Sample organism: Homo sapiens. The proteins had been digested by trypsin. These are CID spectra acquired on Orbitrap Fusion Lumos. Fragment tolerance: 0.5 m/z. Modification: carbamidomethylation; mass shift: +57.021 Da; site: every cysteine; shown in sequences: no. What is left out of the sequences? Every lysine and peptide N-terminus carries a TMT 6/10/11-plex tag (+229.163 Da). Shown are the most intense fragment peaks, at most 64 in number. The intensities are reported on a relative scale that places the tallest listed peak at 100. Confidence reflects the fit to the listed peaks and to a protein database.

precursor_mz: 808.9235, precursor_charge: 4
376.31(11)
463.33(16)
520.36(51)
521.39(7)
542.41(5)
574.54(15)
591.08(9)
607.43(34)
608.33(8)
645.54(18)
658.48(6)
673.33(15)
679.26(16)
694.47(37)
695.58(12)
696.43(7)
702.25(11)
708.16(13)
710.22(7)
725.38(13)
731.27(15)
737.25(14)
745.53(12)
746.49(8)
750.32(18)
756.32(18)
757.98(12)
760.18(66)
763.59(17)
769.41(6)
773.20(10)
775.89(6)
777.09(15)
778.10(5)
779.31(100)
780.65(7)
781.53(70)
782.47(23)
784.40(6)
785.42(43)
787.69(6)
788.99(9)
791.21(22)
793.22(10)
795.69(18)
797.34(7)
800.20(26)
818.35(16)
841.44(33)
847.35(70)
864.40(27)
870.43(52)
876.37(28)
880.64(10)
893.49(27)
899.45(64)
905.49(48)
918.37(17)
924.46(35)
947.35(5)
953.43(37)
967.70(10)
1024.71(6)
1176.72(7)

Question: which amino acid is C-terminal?
Lysine, K.

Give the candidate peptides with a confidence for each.
GTVM[Oxidation]VGKPSSHSQYTSSGSVSSSGSK
Confidence: confident
Other candidates: none in contention

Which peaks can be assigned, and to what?
m/z 376.31: y(1)
m/z 463.33: y(2)
m/z 520.36: y(3)
m/z 521.39: y(3) M+1
m/z 574.54: b(7)(2+)
m/z 607.43: y(4)
m/z 608.33: y(4) M+1
m/z 645.54: b(14)(3+)
m/z 679.26: b(15)(3+)
m/z 694.47: y(5)
m/z 695.58: y(5) M+1
m/z 710.22: b(10)(2+)
m/z 737.25: b(17)(3+)
m/z 756.32: b(18)(3+)
m/z 781.53: y(6)
m/z 782.47: y(6) M+1
m/z 785.42: b(19)(3+)
m/z 818.35: b(20)(3+)
m/z 847.35: b(21)(3+)
m/z 876.37: b(22)(3+)
m/z 880.64: y(7)
m/z 905.49: b(23)(3+)
m/z 924.46: b(24)(3+)
m/z 953.43: b(25)(3+)
m/z 967.70: y(8) or b(14)(2+)
m/z 1024.71: y(9)

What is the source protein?
Mediator of RNA polymerase II transcription subunit 1 (MED1, Q15648), residues 1070 to 1095.

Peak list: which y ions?
y1, y2, y3, y4, y5, y6, y7 and y9.